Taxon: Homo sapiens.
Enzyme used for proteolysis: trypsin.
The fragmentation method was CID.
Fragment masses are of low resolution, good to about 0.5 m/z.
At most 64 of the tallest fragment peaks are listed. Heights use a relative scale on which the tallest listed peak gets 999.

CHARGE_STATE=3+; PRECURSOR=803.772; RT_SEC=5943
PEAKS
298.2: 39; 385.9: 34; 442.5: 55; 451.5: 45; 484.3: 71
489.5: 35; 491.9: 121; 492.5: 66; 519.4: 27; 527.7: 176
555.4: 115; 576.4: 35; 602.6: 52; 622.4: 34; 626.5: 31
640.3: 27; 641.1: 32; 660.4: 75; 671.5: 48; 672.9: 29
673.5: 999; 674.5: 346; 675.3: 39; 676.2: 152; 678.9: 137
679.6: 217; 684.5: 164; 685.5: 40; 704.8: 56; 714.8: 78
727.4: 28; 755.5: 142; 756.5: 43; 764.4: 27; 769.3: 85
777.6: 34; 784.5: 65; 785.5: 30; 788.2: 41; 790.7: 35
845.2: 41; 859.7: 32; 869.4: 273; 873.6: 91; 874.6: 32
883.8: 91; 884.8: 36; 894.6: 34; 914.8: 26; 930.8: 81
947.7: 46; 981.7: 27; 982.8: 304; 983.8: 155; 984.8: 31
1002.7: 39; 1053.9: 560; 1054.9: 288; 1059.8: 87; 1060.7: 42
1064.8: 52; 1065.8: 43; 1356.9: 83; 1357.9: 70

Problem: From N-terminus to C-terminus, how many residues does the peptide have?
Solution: Residue count: 21.

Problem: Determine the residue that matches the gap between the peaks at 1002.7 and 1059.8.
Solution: gap=57.1; residue=glycine (G); residue mass=57.0

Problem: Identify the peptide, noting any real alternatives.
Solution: (tmtpro)-ALLAPLVAPEAGEAEPGSQER
Confidence in the match: high
Alternatives: none

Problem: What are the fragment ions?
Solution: 519.4 is y(4), 576.4 is y(5), 673.5 is y(6), 873.6 is y(8), 1002.7 is y(9), 1059.8 is y(10), 1356.9 is y(13), 678.9 is y(13)²⁺, 489.5 is b(2), 602.6 is b(3), 883.8 is b(6), 982.8 is b(7), 527.7 is b(8)²⁺, 676.2 is b(11)²⁺, 704.8 is b(12)²⁺, 769.3 is b(13)²⁺, 784.5 is y(7)-H2O, 869.4 is b(15)²⁺ or y(17)²⁺, 1053.9 is b(8) or b(19)²⁺, 674.5 is y(6)+i, 785.5 is y(7)-H2O+i, 874.6 is y(8)+i, 884.8 is b(6)+i, 983.8 is b(7)+i, 1060.7 is y(10)+i, 1357.9 is y(13)+i

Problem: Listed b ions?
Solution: b2, b3, b6, b7, b8, b11, b12 and b13.